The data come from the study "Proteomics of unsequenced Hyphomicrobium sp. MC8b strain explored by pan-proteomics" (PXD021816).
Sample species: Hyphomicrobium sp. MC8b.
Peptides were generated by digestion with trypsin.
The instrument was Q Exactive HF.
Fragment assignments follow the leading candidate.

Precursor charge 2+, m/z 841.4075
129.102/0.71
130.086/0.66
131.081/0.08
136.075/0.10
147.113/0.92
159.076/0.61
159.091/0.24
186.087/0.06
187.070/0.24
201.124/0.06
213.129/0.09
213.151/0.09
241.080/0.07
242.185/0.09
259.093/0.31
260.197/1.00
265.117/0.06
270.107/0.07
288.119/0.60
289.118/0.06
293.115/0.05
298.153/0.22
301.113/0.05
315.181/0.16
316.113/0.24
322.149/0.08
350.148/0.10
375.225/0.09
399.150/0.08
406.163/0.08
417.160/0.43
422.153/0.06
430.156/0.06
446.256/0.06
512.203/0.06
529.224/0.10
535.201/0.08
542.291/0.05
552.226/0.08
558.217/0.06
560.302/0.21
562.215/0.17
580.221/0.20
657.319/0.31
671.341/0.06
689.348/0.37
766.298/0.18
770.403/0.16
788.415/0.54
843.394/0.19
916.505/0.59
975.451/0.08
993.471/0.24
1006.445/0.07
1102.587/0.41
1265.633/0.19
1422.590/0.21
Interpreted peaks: -
Candidates, best first: none found
Observed mass: 1680.800 Da